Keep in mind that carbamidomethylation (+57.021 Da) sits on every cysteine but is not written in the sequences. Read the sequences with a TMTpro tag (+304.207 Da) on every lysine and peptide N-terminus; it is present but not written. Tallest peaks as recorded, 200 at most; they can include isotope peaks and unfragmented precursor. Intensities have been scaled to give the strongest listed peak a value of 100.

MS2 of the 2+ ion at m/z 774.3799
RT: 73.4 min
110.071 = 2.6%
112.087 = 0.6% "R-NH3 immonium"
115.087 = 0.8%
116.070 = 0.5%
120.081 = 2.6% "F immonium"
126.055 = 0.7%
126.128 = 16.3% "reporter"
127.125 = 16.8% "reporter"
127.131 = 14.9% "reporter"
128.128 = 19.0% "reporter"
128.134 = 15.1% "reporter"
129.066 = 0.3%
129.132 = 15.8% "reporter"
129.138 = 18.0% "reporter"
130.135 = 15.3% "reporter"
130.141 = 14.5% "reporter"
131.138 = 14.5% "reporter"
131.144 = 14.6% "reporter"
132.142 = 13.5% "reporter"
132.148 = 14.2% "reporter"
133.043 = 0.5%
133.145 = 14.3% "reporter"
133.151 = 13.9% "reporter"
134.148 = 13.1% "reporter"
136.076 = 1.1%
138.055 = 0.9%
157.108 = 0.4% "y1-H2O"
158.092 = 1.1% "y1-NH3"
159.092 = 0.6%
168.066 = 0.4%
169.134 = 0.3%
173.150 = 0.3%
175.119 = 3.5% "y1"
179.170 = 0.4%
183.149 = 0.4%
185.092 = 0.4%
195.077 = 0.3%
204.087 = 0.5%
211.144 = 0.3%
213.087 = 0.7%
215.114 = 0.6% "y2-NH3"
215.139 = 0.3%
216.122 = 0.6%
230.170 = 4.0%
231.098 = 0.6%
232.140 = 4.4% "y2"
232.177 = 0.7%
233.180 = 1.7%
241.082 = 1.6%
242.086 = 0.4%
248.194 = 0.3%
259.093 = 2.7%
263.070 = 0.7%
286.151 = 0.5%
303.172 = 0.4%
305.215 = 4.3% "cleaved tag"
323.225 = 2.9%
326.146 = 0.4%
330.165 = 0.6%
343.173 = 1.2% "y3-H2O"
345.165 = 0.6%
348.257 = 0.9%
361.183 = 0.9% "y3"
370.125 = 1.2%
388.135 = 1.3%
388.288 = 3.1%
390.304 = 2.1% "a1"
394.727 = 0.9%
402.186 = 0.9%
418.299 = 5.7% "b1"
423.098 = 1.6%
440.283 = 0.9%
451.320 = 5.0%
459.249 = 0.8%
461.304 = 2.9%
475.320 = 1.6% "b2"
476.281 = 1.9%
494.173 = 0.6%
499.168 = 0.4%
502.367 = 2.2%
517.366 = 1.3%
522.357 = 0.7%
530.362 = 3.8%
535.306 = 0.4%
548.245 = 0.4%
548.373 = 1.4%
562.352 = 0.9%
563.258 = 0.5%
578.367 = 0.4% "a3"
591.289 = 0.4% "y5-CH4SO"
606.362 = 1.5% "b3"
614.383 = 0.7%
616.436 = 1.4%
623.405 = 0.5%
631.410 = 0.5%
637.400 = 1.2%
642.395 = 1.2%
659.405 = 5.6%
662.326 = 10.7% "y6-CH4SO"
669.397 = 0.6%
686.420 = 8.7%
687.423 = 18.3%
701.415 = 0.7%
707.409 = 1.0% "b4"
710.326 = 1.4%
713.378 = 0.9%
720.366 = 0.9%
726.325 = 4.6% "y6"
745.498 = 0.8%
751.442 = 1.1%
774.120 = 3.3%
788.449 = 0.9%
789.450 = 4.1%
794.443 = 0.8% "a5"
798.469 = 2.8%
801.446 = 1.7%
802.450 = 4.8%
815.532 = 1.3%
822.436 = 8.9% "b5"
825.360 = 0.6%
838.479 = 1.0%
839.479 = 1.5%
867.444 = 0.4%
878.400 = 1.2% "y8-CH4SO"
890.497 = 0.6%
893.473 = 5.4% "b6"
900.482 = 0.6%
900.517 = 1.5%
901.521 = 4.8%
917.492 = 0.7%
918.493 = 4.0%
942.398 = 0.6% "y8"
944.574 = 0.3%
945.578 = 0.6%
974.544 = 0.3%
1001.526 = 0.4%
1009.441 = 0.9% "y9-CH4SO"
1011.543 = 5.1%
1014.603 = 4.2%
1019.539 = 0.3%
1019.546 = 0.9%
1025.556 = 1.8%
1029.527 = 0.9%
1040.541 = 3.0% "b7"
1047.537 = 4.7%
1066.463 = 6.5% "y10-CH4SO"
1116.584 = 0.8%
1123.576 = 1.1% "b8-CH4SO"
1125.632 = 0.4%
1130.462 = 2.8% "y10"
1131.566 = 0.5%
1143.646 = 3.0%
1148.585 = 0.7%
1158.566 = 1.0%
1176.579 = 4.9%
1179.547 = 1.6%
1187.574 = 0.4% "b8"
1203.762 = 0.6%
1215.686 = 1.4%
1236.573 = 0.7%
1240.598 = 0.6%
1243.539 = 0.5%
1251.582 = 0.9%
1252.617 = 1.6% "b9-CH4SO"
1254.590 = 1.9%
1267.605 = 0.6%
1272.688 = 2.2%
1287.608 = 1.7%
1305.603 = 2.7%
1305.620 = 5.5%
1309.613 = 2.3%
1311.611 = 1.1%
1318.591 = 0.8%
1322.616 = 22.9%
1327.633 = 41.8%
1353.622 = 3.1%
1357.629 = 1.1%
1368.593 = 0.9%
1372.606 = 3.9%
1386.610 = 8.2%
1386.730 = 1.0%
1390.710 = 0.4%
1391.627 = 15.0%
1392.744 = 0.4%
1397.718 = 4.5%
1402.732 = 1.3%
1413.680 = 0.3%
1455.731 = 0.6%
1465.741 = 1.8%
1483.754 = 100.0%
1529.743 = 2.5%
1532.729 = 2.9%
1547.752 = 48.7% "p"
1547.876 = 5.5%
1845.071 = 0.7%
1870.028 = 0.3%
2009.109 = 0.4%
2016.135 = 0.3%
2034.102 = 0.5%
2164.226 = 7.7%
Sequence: LGMTDAFM[Oxidation]EGR (prob. 90%)
Mods: oxidation on M8
Molecular formula: C59[13C]7H107N15[15N]2O21S2
Bond coverage: 10 of 10
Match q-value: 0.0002
Protein match: Serpin B6 (Serpinb6a, A0ABK0LM84)
Residues: 355-365
Protein's organism: Rattus norvegicus
Observed mass: 1546.745 Da

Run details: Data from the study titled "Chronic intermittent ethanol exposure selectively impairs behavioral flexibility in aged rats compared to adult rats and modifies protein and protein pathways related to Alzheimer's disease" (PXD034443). Derived from Rattus norvegicus. Sample details: material: hippocampus; time: young adult (8 weeks old at start); tmt mix: ethanol gavage and water gavage rats; fraction: 3. The protease used was trypsin. Spectra from Q Exactive HF.